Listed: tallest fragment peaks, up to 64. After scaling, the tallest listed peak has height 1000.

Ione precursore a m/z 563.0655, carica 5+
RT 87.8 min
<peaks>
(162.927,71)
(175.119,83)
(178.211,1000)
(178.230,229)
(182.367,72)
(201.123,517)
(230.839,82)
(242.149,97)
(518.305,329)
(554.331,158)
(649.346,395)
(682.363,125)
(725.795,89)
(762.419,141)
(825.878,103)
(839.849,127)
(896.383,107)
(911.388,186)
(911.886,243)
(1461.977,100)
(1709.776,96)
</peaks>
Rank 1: DIDFLKEEEHDC[Carbamidomethyl]FLEEIMTK[GG]R [high]
Modified residues: carbamidomethylation on C12 and a diglycine remnant of ubiquitin on K20 | Elemental formula: C121H187N31O42S2 | Calculated mass: 2810.2891 Da | Error: +0.7 ppm | Backbone bonds with an ion: 6 of 20 | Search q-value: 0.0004 | Source protein: Inosine-5'-monophosphate dehydrogenase 2 (IMPDH2, P12268) | Location: 162-182 | Organism: Homo sapiens
Matched peaks: 175.119 (y1) | 201.123 (a2) | 518.305 (y3) | 649.346 (y4) | 762.419 (y5) | 839.849 (b13^2+) | 896.383 (b14^2+)

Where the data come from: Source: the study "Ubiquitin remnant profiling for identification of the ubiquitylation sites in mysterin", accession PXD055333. The sample was taken from Homo sapiens. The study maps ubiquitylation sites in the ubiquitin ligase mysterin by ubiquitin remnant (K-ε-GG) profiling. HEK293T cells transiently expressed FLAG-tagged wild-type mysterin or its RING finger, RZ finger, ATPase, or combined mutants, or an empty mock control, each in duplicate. Recorded for this sample: strain: HEK293T; material: cells; genotype: mysterin wild type overexpression; extract: K-ε-GG ubiquitin remnant peptide enrichment. Digestion protease: trypsin. Fragment spectra were generated by HCD and measured on Orbitrap Fusion Lumos.